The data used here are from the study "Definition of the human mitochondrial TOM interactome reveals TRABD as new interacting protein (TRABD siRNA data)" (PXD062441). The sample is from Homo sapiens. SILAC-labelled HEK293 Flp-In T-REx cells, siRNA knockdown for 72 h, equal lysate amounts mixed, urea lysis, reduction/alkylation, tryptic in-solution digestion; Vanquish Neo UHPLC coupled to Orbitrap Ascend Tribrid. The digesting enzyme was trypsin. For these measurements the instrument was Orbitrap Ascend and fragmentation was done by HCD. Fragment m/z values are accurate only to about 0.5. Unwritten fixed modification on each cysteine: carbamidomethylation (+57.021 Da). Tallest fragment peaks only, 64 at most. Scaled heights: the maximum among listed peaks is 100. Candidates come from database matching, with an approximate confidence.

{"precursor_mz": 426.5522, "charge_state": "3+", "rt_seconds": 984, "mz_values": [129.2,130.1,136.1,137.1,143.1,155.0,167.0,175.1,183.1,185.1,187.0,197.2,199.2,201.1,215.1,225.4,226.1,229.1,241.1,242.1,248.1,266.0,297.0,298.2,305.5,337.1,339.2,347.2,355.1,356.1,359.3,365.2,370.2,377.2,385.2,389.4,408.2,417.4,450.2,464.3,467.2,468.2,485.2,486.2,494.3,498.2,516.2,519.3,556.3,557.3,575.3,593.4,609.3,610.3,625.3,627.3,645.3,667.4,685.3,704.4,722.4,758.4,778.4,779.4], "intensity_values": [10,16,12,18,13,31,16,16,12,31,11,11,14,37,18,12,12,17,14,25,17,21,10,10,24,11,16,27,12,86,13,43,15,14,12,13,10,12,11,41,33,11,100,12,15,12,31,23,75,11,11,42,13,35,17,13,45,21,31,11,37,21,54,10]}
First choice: K[Label:13C(6)15N(2)]EVVEEAENGR[Label:13C(6)15N(4)] (very high)
PTMs: a heavy SILAC label on K1 and a heavy SILAC label on R11; Molecular formula: C39[13C]12H86N10[15N]6O21; Share of listed intensity explained: 41%; Bonds covered: 8 of 10; Protein match: Prothymosin alpha (PTMA, P06454); Taxon: Homo sapiens
Peak assignments: 183.1 -> b3++ | 185.1 -> y1+ | 242.1 -> y2+ | 339.2 -> y3-NH3+ | 347.2 -> b3-H2O+ | 356.1 -> y3+ | 365.2 -> b3+ | 464.3 -> b4+ | 485.2 -> y4+ | 486.2 -> y4+ isotope | 556.3 -> y5+ | 557.3 -> y5+ isotope | 575.3 -> b5-H2O+ | 593.4 -> b5+ | 685.3 -> y6+ | 722.4 -> b6+